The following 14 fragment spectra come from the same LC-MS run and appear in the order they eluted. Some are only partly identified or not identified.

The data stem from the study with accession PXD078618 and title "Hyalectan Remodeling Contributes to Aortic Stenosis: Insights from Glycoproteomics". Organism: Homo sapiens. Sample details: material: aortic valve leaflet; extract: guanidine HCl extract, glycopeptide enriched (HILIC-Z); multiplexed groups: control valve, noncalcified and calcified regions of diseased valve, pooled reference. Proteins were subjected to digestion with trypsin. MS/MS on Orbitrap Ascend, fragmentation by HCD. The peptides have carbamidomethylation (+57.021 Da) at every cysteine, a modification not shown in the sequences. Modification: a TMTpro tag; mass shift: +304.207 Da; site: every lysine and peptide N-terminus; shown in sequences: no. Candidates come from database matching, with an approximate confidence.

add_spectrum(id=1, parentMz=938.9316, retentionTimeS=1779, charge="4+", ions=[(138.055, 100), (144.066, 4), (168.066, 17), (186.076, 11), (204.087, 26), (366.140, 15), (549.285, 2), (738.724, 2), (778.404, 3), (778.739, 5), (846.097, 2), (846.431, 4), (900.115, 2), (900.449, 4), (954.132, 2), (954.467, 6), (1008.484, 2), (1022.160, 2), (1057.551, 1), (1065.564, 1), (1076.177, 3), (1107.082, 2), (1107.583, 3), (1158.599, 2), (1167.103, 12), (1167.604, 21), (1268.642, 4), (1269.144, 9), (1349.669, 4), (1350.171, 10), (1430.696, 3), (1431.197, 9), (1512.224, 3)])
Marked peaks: no assignments
What it could be: not identified

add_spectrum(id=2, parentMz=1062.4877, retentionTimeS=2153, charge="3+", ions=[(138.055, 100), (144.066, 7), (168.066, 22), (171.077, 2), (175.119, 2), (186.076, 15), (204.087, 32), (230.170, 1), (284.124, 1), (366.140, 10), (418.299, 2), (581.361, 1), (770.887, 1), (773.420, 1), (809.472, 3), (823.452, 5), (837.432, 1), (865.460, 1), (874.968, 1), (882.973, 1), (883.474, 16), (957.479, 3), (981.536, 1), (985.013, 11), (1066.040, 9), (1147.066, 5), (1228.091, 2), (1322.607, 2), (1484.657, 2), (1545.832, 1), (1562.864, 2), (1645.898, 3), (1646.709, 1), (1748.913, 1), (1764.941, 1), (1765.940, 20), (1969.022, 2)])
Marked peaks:
ion	m/z
y1	175.119
b1	418.299
b2	581.361
b4	809.472
oxonium HexNAc fragment	138.055
oxonium HexNAc fragment	144.066
oxonium HexNAc-2H2O	168.066
oxonium HexNAc-H2O	186.076
oxonium HexNAc	204.087
oxonium HexHexNAc	366.140
Y1 2+	883.474
Y2 2+	985.013
Y3 2+	1066.040
Y4 2+	1147.066
Y5 2+	1228.091
Y0	1562.864
Y1	1765.940
Y2	1969.022
What it could be: {"LYLDHNN[Glycan:HexNAc4Hex5]LTR": "fairly confident"}
Elemental formula: C125[13C]7H214N22[15N]2O65
Precursor error: +1.9 ppm
Share of listed intensity explained: 89%
Backbone bonds with an ion: 4 of 9
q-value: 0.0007
Source protein: Fibromodulin (FMOD, Q06828)
Taxon: Homo sapiens

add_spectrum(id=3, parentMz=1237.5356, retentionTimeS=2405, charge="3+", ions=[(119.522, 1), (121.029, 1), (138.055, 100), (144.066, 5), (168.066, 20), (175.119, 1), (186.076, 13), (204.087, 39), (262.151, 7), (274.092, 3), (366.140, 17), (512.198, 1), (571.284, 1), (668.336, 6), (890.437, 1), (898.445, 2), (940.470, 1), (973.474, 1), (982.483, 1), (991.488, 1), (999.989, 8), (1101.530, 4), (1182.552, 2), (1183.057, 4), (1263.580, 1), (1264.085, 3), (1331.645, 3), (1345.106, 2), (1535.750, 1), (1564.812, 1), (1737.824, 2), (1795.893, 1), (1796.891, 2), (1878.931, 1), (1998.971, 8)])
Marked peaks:
ion	m/z
y1	175.119
y2	262.151
y5	571.284
y6	668.336
y9	973.474
y10	1101.530
oxonium HexNAc fragment	138.055
oxonium HexNAc fragment	144.066
oxonium HexNAc-2H2O	168.066
oxonium HexNAc-H2O	186.076
oxonium HexNAc	204.087
oxonium HexHexNAc	366.140
oxonium HexHexNAcFuc	512.198
Y0 2+	898.445
Y1 2+	999.989
Y3 2+	1182.552
Y4 2+	1263.580
Y0	1795.893
Y1	1998.971
Y3 2+ iso1	1183.057
Y4 2+ iso1	1264.085
Y0 iso1	1796.891
What it could be: {"FENQTGFPPPDSR with an N-glycan of about 1915 Da, composition not settled": "fairly confident"}

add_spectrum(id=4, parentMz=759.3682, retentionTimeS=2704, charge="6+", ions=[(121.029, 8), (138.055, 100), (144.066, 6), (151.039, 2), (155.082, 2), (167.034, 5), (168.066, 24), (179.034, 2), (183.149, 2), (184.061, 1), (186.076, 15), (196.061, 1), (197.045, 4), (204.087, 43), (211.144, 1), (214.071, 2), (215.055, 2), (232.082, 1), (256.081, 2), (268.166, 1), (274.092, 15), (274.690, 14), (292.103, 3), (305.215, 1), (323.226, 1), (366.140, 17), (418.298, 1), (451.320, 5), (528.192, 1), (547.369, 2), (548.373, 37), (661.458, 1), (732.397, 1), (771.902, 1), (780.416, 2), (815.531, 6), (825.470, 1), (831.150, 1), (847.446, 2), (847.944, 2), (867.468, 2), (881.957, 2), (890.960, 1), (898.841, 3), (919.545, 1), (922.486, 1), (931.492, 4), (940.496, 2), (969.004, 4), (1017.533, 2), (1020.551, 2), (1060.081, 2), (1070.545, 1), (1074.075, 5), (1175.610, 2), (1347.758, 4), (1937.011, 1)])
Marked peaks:
ion	m/z
y1	451.320
y2	548.373
y2 2+	274.690
y3	661.458
y5	815.531
b1	418.298
b5	919.545
b13 2+	867.468
b11-H2O 2+	780.416
oxonium HexNAc fragment	138.055
oxonium HexNAc fragment	144.066
oxonium HexNAc-2H2O	168.066
oxonium HexNAc-H2O	186.076
oxonium HexNAc	204.087
oxonium NeuAc-H2O	274.092
oxonium NeuAc	292.103
oxonium HexHexNAc	366.140
oxonium Hex2HexNAc	528.192
Y0 3+	831.150
Y1 3+	898.841
Y3 3+	1020.551
Y1 2+	1347.758
internal-GP	155.082
internal-PL-CO	183.149
internal-PL	211.144
internal-GPL	268.166
intact tag	305.215
What it could be: {"LHINHNNLTESVGPLPK plus an N-glycan near 2060 Da; its composition is open": "fairly confident"}

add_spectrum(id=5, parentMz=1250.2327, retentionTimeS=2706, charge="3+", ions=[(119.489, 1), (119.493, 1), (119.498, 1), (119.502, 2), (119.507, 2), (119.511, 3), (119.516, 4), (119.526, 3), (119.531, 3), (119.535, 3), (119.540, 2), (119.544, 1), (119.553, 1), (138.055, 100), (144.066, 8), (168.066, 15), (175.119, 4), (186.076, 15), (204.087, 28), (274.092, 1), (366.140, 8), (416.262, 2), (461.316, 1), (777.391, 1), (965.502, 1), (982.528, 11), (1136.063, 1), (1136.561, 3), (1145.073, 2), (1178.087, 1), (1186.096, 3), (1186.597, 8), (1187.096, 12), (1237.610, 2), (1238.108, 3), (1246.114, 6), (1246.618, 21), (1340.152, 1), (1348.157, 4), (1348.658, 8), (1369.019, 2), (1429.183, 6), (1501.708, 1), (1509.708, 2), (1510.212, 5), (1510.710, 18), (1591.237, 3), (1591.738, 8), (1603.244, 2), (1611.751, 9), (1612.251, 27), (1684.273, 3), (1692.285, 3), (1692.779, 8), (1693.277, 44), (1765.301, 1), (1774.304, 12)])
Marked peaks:
ion	m/z
y1	175.119
y3	416.262
y6	777.391
b1	461.316
b6	982.528
b6-NH3	965.502
oxonium HexNAc fragment	138.055
oxonium HexNAc fragment	144.066
oxonium HexNAc-2H2O	168.066
oxonium HexNAc-H2O	186.076
oxonium HexNAc	204.087
oxonium HexHexNAc	366.140
Y1 2+	1246.114
Y4 2+	1509.708
Y4 2+ iso1	1510.212
What it could be: {"RGTFTDCALAN[Glycan:HexNAc4Hex4]MTEQIR": "fairly confident"}
Elemental formula: C145[13C]7H251N31[15N]2O71S2
Precursor error: +2.7 ppm
Share of listed intensity explained: 46%
Backbone bonds with an ion: 5 of 16
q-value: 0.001
Source protein: Collagen alpha-2(VI) chain (COL6A2, P12110)
Taxon: Homo sapiens

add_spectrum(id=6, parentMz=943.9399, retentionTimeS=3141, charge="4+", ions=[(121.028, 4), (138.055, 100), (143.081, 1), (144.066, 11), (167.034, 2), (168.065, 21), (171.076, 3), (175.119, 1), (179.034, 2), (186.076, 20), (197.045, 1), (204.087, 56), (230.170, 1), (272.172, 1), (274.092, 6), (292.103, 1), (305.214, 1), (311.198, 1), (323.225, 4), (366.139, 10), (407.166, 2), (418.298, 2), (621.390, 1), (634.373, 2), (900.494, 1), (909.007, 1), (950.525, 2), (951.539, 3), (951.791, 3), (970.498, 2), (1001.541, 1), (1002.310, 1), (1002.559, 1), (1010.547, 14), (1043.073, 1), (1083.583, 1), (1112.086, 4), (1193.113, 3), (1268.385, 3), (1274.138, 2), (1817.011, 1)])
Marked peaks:
ion	m/z
y1	175.119
y2	272.172
b1	418.298
b3	634.373
oxonium HexNAc fragment	138.055
oxonium HexNAc fragment	144.066
oxonium HexNAc-2H2O	168.065
oxonium HexNAc-H2O	186.076
oxonium HexNAc	204.087
oxonium HexHexNAc	366.139
Y0 2+	909.007
Y1 2+	1010.547
Y1+Fuc 2+	1083.583
Y2 2+	1112.086
Y3 2+	1193.113
Y4 2+	1274.138
Y0	1817.011
intact tag	305.214
What it could be: {"ITDIENGSLANIPR carrying about 1956 Da of N-glycan of unsettled composition": "fairly confident"}

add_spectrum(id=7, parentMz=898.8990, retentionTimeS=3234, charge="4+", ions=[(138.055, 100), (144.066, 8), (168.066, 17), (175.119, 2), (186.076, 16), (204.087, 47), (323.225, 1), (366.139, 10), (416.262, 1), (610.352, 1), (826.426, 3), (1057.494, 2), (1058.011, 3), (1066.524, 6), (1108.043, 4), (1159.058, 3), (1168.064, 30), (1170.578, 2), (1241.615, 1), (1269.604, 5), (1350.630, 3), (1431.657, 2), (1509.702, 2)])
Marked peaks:
ion	m/z
y1	175.119
y3	416.262
b3	610.352
b5	826.426
b7	1057.494
b8	1170.578
b9	1241.615
oxonium HexNAc fragment	138.055
oxonium HexNAc fragment	144.066
oxonium HexNAc-2H2O	168.066
oxonium HexNAc-H2O	186.076
oxonium HexNAc	204.087
oxonium HexHexNAc	366.139
Y0 2+	1066.524
Y1 2+	1168.064
Y2 2+	1269.604
Y3 2+	1350.630
Y4 2+	1431.657
What it could be: {"GTFTDCALAN[Glycan:HexNAc4Hex4]MTEQIR": "fairly confident"}
Elemental formula: C139[13C]7H239N27[15N]2O70S2
Precursor error: +0.5 ppm
Share of listed intensity explained: 95%
Backbone bonds with an ion: 7 of 15
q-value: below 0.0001
Source protein: Collagen alpha-2(VI) chain (COL6A2, P12110)
Taxon: Homo sapiens

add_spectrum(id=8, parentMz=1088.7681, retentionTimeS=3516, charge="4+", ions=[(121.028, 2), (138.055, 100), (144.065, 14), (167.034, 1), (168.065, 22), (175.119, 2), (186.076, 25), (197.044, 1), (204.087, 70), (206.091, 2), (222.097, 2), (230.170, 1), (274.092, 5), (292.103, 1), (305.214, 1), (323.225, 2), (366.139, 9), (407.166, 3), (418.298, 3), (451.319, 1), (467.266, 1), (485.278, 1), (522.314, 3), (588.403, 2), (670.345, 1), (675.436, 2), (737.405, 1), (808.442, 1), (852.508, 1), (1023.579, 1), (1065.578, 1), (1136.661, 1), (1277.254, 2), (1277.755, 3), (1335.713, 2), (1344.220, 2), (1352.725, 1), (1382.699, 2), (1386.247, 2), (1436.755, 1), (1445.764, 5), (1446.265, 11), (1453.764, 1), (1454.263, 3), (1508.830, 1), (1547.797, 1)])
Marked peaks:
ion	m/z
y1	175.119
y4	522.314
y6	737.405
y7	808.442
y10	1065.578
b1	418.298
b3	588.403
b4	675.436
b7	1023.579
b8	1136.661
b12	1508.830
oxonium HexNAc fragment	138.055
oxonium HexNAc fragment	144.065
oxonium HexNAc-2H2O	168.065
oxonium HexNAc-H2O	186.076
oxonium HexNAc	204.087
oxonium HexHexNAc	366.139
Y0 2+	1344.220
Y1 2+	1445.764
intact tag	305.214
Y1 2+ iso1	1446.265
What it could be: {"LGLSFNSISAVDNGSLANTPHLR, glycosylated (about 1664 Da of glycan, composition uncertain), taking the precursor as the M+1 isotope peak": "fairly confident"}

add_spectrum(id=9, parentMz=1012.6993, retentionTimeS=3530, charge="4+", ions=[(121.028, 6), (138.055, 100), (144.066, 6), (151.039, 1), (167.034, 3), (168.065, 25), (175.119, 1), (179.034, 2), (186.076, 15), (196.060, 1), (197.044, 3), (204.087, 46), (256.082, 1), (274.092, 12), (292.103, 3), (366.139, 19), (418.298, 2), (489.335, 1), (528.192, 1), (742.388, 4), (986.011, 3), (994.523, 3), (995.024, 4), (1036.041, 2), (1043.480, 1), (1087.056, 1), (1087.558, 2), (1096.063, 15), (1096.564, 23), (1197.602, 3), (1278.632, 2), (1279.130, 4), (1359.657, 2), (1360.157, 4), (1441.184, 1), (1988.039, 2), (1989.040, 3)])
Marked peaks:
ion	m/z
y1	175.119
y5	742.388
y8	1043.480
b1	418.298
b2	489.335
oxonium HexNAc fragment	138.055
oxonium HexNAc fragment	144.066
oxonium HexNAc-2H2O	168.065
oxonium HexNAc-H2O	186.076
oxonium HexNAc	204.087
oxonium NeuAc-H2O	274.092
oxonium NeuAc	292.103
oxonium HexHexNAc	366.139
oxonium Hex2HexNAc	528.192
Y0 2+	994.523
Y1 2+	1096.063
Y2 2+	1197.602
Y3 2+	1278.632
Y4 2+	1359.657
Y0	1988.039
Y0 2+ iso1	995.024
Y1 2+ iso1	1096.564
Y3 2+ iso1	1279.130
Y4 2+ iso1	1360.157
Y0 iso1	1989.040
What it could be: {"LANLTQGEDQYYLR with an N-glycan of about 2060 Da, composition not settled": "fairly confident"}

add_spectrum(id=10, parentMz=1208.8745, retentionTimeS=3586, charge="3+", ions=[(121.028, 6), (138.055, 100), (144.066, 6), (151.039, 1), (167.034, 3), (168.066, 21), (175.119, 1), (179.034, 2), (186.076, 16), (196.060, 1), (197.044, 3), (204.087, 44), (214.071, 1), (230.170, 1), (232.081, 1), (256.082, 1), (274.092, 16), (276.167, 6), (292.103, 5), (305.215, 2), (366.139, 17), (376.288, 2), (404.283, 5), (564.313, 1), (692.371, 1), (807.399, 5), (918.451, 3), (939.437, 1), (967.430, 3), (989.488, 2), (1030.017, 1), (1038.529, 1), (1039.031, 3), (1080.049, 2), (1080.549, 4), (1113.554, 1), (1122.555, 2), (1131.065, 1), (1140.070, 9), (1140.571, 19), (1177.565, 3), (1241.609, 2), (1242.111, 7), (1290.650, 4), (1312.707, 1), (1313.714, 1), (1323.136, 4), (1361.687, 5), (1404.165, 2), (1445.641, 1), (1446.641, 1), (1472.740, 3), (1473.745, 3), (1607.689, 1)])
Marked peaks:
ion	m/z
y1	175.119
y2	276.167
b1	404.283
b2	564.313
b3	692.371
b4	807.399
b5	967.430
b7	1177.565
b8	1290.650
b9	1361.687
a1	376.288
a5	939.437
oxonium HexNAc fragment	138.055
oxonium HexNAc fragment	144.066
oxonium HexNAc-2H2O	168.066
oxonium HexNAc-H2O	186.076
oxonium HexNAc	204.087
oxonium NeuAc-H2O	274.092
oxonium NeuAc	292.103
oxonium HexHexNAc	366.139
Y0 2+	1038.529
Y1 2+	1140.070
Y2 2+	1241.609
intact tag	305.215
Y0 2+ iso1	1039.031
Y1 2+ iso1	1140.571
What it could be: {"VCQDCPLLAPLN[Glycan:HexNAc3Hex4NeuAc1]DTR": "fairly confident"}
Elemental formula: C140[13C]7H243N27[15N]2O71S2
Precursor error: +2.9 ppm
Share of listed intensity explained: 83%
Backbone bonds with an ion: 10 of 14
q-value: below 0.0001
Source protein: Alpha-2-HS-glycoprotein (AHSG, P02765)
Taxon: Homo sapiens

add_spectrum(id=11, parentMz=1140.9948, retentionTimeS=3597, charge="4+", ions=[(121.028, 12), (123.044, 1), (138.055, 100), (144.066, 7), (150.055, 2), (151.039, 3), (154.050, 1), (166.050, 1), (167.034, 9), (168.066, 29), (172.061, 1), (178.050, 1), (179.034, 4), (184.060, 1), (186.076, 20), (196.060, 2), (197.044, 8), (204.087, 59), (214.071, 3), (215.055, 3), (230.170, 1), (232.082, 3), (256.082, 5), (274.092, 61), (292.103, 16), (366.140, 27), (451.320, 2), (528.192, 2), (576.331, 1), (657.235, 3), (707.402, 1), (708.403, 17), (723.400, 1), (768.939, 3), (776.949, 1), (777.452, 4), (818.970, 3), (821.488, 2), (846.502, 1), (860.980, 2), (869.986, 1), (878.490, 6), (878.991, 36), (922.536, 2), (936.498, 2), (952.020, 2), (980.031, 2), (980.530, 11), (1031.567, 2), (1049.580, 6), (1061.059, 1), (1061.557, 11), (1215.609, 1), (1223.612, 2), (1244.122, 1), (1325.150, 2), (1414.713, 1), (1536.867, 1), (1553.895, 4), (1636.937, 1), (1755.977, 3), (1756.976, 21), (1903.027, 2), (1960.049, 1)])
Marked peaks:
ion	m/z
y1	451.320
y3	708.403
y4	821.488
y5	922.536
b6	846.502
oxonium HexNAc fragment	138.055
oxonium HexNAc fragment	144.066
oxonium HexNAc-2H2O	168.066
oxonium HexNAc-H2O	186.076
oxonium HexNAc	204.087
oxonium NeuAc-H2O	274.092
oxonium NeuAc	292.103
oxonium HexHexNAc	366.140
oxonium Hex2HexNAc	528.192
oxonium HexHexNAcNeuAc	657.235
Y0 2+	777.452
Y1 2+	878.991
Y1+Fuc 2+	952.020
Y2 2+	980.530
Y3 2+	1061.557
Y5 2+	1223.612
Y0	1553.895
Y1	1756.976
Y1+Fuc	1903.027
Y2	1960.049
What it could be: {"GGN[Glycan:HexNAc5Hex6Fuc1NeuAc3]VTLPCK": "fairly confident"}
Elemental formula: C170[13C]14H304N22[15N]4O102S
Precursor error: +0.6 ppm
Share of listed intensity explained: 80%
Backbone bonds with an ion: 4 of 8
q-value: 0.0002
Source protein: Hyaluronan and proteoglycan link protein 1 (HAPLN1, P10915)
Taxon: Homo sapiens

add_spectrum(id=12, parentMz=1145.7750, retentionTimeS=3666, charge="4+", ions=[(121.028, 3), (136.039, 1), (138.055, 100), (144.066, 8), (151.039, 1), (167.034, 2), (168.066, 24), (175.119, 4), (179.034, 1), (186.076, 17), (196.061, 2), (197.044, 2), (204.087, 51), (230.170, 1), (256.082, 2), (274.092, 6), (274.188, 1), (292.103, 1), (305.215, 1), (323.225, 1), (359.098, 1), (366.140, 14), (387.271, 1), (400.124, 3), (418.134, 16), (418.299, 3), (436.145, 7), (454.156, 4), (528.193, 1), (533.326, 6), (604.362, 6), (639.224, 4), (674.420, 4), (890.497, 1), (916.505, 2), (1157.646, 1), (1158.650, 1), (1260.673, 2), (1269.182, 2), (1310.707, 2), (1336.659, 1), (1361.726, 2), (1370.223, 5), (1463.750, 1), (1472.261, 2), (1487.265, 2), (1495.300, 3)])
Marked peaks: no assignments
What it could be: no reliable match

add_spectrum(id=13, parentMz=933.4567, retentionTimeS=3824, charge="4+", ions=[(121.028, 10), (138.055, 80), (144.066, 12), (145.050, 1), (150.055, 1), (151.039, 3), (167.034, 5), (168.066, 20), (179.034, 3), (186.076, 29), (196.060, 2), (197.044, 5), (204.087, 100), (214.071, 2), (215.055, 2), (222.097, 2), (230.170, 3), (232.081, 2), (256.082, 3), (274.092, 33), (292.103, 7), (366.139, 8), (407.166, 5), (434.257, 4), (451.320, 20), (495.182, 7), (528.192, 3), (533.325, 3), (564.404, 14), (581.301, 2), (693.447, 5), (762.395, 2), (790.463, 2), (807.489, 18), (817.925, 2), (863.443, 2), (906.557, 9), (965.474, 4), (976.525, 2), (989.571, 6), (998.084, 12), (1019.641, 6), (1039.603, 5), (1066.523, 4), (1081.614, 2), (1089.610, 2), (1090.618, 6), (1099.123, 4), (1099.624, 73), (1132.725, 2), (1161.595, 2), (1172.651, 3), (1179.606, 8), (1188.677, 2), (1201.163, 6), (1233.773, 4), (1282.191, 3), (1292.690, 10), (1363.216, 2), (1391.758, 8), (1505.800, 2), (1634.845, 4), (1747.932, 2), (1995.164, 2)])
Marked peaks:
ion	m/z
y1	451.320
y2	564.404
y3	693.447
y4	807.489
y5	906.557
y6	1019.641
y7	1132.725
y8	1233.773
b1	434.257
b2	533.325
b4	762.395
b5	863.443
b6	976.525
b7	1089.610
b8	1188.677
y4-NH3	790.463
oxonium HexNAc fragment	138.055
oxonium HexNAc fragment	144.066
oxonium HexNAc-2H2O	168.066
oxonium HexNAc-H2O	186.076
oxonium HexNAc	204.087
oxonium NeuAc-H2O	274.092
oxonium NeuAc	292.103
oxonium HexHexNAc	366.139
oxonium Hex2HexNAc	528.192
Y0 2+	998.084
Y1 2+	1099.624
Y1+Fuc 2+	1172.651
Y2 2+	1201.163
Y3 2+	1282.191
Y4 2+	1363.216
Y0	1995.164
What it could be: {"EVN[Glycan:HexNAc4Hex3Fuc1NeuAc1]DTLLVNELK": "fairly confident"}
Elemental formula: C143[13C]14H262N22[15N]4O75
Precursor error: +3.7 ppm
Share of listed intensity explained: 80%
Backbone bonds with an ion: 10 of 11
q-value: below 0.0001
Source protein: Periostin (POSTN, Q15063)
Taxon: Homo sapiens

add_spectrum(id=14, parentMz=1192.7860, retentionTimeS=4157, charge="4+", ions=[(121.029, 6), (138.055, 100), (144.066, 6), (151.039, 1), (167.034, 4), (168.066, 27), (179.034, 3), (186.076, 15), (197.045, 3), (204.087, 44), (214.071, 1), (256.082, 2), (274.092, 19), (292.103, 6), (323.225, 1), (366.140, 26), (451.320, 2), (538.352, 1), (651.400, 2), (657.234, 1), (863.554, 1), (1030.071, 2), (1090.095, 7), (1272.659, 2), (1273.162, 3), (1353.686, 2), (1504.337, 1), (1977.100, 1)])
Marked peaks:
ion	m/z
y1	451.320
y3	651.400
y5	863.554
oxonium HexNAc fragment	138.055
oxonium HexNAc fragment	144.066
oxonium HexNAc-2H2O	168.066
oxonium HexNAc-H2O	186.076
oxonium HexNAc	204.087
oxonium HexHexNAc	366.140
Y1 2+	1090.095
Y3 2+	1272.659
Y4 2+	1353.686
Y3 2+ iso1	1273.162
What it could be: {"NMTLFSDLVAEK, glycosylated (about 2791 Da of glycan, composition uncertain), taking the precursor as the M+1 isotope peak": "fairly confident"}